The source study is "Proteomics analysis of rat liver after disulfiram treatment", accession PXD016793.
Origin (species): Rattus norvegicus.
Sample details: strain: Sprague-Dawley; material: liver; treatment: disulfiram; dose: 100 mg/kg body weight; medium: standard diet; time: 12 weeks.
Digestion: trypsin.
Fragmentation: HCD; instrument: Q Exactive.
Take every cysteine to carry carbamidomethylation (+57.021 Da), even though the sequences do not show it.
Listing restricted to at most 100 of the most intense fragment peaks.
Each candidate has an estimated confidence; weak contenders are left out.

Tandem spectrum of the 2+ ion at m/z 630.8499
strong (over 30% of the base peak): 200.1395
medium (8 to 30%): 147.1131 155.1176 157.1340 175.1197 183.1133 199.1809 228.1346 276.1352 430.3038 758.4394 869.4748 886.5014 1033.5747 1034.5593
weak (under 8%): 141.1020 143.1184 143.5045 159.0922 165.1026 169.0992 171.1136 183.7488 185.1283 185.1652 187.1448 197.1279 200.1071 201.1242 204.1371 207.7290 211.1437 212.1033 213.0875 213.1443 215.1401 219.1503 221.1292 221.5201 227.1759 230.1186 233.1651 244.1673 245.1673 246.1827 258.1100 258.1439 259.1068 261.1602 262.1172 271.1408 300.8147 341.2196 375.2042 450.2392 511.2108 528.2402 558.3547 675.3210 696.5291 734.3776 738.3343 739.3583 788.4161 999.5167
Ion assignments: 147.1131 = y1 | 157.1340 = int(AL-CO) | 185.1283 = int(AL) | 200.1395 = a2 | 228.1346 = b2 | 233.1651 = int(IF-CO) | 246.1827 = y2 | 258.1100 = int(QE) | 261.1602 = int(IF) | 271.1408 = int(AQA) | 276.1352 = int(FQ) | 375.2042 = b3 | 430.3038 = y4 | 758.4394 = y7 | 869.4748 = y8-NH3 | 886.5014 = y8 | 1033.5747 = y9
Leading candidate: NIFQEAQALVK (99%)
Modifications: none; Chemical formula: C57H93N15O17; Monoisotopic mass: 1259.6874 Da; Precursor error: -1.7 ppm; Explained intensity: 53%; Protein: BAG family molecular chaperone regulator 5 (Bag5, Q5QJC9); Protein's organism: Rattus norvegicus; Observed mass: 1259.685 Da; Stretches of unproven order: N1-I2, E5-Q7, A8-L9